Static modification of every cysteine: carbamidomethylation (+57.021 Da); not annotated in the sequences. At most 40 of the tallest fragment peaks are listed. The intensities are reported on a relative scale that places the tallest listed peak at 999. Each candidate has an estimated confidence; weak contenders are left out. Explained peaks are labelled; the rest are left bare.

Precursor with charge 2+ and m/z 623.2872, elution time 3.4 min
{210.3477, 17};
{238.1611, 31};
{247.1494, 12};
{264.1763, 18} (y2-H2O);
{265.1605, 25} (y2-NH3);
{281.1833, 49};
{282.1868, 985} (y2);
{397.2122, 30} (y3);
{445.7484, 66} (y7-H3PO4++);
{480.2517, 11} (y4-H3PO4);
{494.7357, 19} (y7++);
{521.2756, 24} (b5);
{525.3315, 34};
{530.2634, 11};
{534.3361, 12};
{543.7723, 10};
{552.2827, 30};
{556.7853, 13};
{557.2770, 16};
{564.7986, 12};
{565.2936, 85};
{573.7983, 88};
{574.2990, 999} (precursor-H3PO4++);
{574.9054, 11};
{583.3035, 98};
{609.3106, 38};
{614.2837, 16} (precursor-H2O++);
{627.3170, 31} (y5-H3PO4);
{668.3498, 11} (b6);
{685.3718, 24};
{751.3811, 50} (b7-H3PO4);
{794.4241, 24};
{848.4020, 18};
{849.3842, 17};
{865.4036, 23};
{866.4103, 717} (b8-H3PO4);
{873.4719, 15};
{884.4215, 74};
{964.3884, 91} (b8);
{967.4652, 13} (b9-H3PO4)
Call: AGETR[Label:13C(6)]FT[Phospho]DTR[Label:13C(6)] (firm)
Chemical formula: C35[13C]12H77N16O21P; Precursor mass error: +0.7 ppm; Bonds covered: 5 of 9; Source protein: Elongation factor 2 (EEF2, P13639); Location: 51-60; Precursor neutral mass: 1244.560 Da

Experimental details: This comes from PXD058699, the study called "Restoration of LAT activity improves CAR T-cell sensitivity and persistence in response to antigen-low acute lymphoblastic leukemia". The sample originates from Homo sapiens. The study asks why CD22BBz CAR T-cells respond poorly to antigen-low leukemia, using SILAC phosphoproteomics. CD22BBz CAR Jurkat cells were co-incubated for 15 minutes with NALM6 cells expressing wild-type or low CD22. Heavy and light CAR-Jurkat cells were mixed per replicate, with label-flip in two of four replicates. Sample conditions: strain: Jurkat (CD22BBz CAR clone) co-incubated with NALM6; material: cells; time: 15 min co-incubation; extract: phosphopeptides (TiO2 and Fe-NTA enrichment); fraction: high pH fraction 5. The peptides come from proteins digested with trypsin. The mass spectrometer used was Q Exactive HF-X, with HCD as the fragmentation method.